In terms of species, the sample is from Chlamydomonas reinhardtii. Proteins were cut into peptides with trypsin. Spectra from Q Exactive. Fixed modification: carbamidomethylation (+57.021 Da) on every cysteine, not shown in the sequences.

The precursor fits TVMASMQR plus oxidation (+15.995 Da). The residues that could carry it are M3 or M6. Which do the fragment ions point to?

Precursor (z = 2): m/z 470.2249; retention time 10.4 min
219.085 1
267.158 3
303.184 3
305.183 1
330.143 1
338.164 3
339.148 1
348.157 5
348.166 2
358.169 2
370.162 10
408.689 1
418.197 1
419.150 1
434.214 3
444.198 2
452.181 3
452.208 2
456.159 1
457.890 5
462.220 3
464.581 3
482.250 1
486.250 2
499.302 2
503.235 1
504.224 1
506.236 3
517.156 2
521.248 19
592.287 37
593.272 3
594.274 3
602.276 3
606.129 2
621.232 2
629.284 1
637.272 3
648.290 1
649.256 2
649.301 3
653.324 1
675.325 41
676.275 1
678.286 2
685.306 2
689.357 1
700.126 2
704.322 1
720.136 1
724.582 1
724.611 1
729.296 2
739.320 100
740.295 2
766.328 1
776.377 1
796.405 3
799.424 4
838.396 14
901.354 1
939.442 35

The modified site is M3, giving TVM[+15.9949]ASMQR. A fit to b3 at 348.157, y4 at 521.248 and y5 at 592.287 is obtained with M3 and not with M6.

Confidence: 99%
Fragment ions: 434.214 = y3; 521.248 = y4; 592.287 = y5; 739.320 = y6; 370.162 = y6 2+; 838.396 = y7; 348.157 = b3; 506.236 = b5; 637.272 = b6; 503.235 = y4-H2O; 504.224 = y4-NH3; 675.325 = y6-CH4SO; 338.164 = y6-CH4SO 2+; 330.143 = b3-H2O; 939.442 = precursor